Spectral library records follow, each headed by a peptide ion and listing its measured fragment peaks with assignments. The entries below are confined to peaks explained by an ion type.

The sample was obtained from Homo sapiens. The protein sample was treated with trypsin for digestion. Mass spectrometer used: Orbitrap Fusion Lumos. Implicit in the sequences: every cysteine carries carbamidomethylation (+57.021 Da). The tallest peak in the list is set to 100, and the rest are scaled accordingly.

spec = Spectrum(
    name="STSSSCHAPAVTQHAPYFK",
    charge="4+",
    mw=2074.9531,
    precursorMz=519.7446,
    msms=[(161.09,79,"a2"),(171.08,25,"b2-H2O"),(189.09,67,"b2"),(268.17,16,"internal PAV"),(294.18,55,"y2"),(381.70,26,"y6(2+)"),(420.23,18,"y11(3+)"),(545.78,15,"y9(2+)"),(554.30,100,"y4"),(600.95,17,"y16(3+)"),(601.28,24,"y16(3+) isotope"),(625.33,54,"y5"),(629.83,53,"y11(2+)"),(629.97,43,"y17(3+)"),(665.36,19,"y12(2+)"),(733.88,19,"y13(2+)"),(734.38,20,"y13(2+) isotope"),(762.39,74,"y6"),(890.46,17,"y7"),(991.50,32,"y8")]
)
Estimated probability: 0.99

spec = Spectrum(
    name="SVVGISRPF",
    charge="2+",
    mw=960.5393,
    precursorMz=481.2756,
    msms=[(120.08,5,"imm. F"),(129.10,8,"internal VG-CO"),(157.10,4,"internal VG"),(159.11,80,"a2"),(187.11,44,"b2"),(263.14,9,"y2"),(286.18,3,"b3"),(343.20,4,"b4"),(414.24,5,"internal GISR"),(419.24,3,"y3"),(489.24,3,"y4-NH3"),(506.27,29,"y4"),(619.36,20,"y5"),(676.38,100,"y6"),(775.44,74,"y7")]
)
Estimated probability: 0.99

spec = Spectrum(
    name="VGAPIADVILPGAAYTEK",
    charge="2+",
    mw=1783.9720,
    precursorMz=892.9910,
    msms=[(147.11,6,"y1"),(157.10,6,"b2"),(226.12,7,"internal GAP"),(282.18,12,"internal API"),(297.15,7,"internal PGAA"),(325.19,9,"b4"),(377.20,6,"y3"),(397.21,30,"internal PIAD"),(460.22,7,"internal PGAAY"),(496.28,15,"internal PIADV"),(540.27,11,"y4"),(606.32,7,"b7-H2O"),(609.36,9,"internal PIADVI"),(611.30,8,"y5"),(624.33,8,"b7"),(723.39,7,"b8"),(818.40,7,"y8-H2O"),(836.41,100,"y8"),(949.49,40,"y9"),(1062.58,28,"y10"),(1161.64,11,"y11"),(1258.65,6,"y12-H2O"),(1276.67,18,"y12"),(1347.71,23,"y13"),(1460.77,7,"y14")]
)
Estimated probability: 0.99